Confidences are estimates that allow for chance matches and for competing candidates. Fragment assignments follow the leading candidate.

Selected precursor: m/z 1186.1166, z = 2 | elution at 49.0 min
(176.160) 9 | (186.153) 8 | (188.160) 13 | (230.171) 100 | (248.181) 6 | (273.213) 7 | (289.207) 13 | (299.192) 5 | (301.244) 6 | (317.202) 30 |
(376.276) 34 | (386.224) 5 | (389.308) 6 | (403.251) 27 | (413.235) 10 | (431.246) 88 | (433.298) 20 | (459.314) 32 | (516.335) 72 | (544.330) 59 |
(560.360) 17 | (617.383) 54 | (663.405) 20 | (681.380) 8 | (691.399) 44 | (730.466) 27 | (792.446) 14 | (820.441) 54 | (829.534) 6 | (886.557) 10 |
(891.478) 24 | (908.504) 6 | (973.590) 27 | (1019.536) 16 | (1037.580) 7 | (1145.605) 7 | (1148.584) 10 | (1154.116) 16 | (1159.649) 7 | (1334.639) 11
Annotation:
y1 +K[TMT6plex]: 376.276
y4 +GTM[Oxidation]: 681.380
y8: 1037.580
b1 +[TMT6plex]-S: 317.202
b2 +N: 431.246
b3 +I: 544.330
b4 +F: 691.399
b5 +E: 820.441
b6 +A: 891.478
b7 +Q: 1019.536
b8 +E: 1148.584
b10 +AD: 1334.639
y2-CH4SO: 459.314
y3-CH4SO: 560.360
y4-CH4SO: 617.383
y5-CH4SO: 730.466
y6-CH4SO: 829.534
y7-CH4SO: 886.557
y8-CH4SO: 973.590
y10-CH4SO: 1159.649
b2-H2O: 413.235
a1: 289.207
a2: 403.251
a3: 516.335
a4: 663.405
a5: 792.446
p-CH4SO^2: 1154.116
tag ion: 230.171
Potential peptides:
1. [TMT6plex]-SNIFEAQEADSGVLGTM[Oxidation]K[TMT6plex], 99%
Modifications: a TMT 6/10/11-plex tag on the N-terminus, oxidation on M17 and a TMT 6/10/11-plex tag on K18
Chemical formula: C96[13C]8H169N23[15N]2O35S
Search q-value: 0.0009
From protein: EH domain-binding protein 1-like protein 1 (Ehbp1l1, Q99MS7)
Residues: 1140-1157

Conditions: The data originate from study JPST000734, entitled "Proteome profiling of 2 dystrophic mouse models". The sample under study is from Mus musculus. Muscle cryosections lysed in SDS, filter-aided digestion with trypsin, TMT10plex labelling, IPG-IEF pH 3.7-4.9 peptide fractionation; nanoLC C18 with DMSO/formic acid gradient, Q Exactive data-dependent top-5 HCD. Conditions of this sample: strain: C57BL/6 background; material: tibialis anterior muscle; health: mixed: healthy and Duchenne muscular dystrophy models; time: 80 weeks of age; multiplexed genotypes: wild type, mdx, mdx52 (3 mice each); fraction: IEF fraction 28. The protein sample was treated with trypsin for digestion. The instrument in this experiment was Q Exactive; ions were fragmented by HCD.